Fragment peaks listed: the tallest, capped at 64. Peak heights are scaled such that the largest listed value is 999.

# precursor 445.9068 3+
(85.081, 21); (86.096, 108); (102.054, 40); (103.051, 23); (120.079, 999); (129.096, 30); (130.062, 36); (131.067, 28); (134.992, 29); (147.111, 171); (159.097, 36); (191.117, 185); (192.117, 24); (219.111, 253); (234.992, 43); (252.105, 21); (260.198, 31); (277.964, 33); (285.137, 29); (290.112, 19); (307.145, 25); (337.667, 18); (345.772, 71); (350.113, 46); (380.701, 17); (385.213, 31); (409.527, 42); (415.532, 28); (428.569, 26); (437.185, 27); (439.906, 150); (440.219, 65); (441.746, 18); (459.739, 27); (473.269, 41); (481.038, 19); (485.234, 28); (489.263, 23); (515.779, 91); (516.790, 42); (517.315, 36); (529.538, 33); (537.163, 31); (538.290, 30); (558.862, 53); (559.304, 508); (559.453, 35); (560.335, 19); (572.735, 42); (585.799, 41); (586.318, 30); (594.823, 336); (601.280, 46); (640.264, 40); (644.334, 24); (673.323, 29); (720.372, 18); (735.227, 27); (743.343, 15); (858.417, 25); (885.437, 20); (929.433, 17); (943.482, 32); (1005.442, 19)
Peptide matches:
#1 FASLRDEWALK (99%)
Chemical formula: C62H94N16O17; Explained intensity: 66%; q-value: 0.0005; Observed mass: 1334.699 Da
What each peak is:
147.111  y1
260.198  y2
517.315  y4
515.779  y8++
559.304  y9++
594.823  y10++
219.111  b2
586.318  y10-NH3++
673.323  b6-NH3
191.117  a2
439.906  prec-H2O+++
86.096  L/I immonium
102.054  E immonium
120.079  F immonium

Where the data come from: The sample analysed here came from Morus alba. Sample conditions: material: suspension culture cells; extract: total protein, phenol extraction, tryptic digest; treatment: control (unelicited); time: 72 h. Protease used: trypsin. These are CID spectra acquired on 6550 iFunnel Q-TOF LC/MS.